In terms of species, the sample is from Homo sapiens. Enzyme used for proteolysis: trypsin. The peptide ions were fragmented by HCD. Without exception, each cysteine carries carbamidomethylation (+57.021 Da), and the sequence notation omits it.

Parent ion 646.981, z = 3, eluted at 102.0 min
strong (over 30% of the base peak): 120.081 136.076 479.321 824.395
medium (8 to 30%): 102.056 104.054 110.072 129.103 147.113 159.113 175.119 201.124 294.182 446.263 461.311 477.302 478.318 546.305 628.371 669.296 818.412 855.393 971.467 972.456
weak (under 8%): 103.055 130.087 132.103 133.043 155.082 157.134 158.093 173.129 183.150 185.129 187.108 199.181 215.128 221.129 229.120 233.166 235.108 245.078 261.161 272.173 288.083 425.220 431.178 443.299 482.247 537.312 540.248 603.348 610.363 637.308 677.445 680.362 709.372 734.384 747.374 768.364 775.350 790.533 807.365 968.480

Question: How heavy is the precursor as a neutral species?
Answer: That works out to 1937.921 Da: (m/z − 1.00728) × 3.

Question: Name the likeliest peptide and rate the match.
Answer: RIFEYDFLSVEDMFK
ID confidence: very strong, 99%

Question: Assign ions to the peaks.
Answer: 147.113 y1, 294.182 y2, 425.220 y3, 540.248 y4, 669.296 y5, 768.364 y6, 855.393 y7, 968.480 y8, 546.305 b4, 709.372 b5, 824.395 b6, 971.467 b7, 129.103 y1-H2O, 130.087 y1-NH3, 807.365 b6-NH3, 159.113 int SV-CO, 173.129 int LS-CO, 187.108 int SV, 201.124 int LS, 229.120 int VE, 233.166 int IF-CO, 245.078 int ED, 261.161 int IF, 431.178 int SVED, 102.056 Imm-E, 104.054 Imm-M, 120.081 Imm-F, 136.076 Imm-Y

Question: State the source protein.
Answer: Peroxisomal acyl-coenzyme A oxidase 3 (ACOX3, O15254), residues 84 to 98.

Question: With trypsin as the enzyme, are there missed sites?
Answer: 1 in total, after R1.

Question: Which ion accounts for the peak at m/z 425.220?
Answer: The ion observed at m/z 425.220 is y3. It represents the last 3 residues (MFK), charge 1+.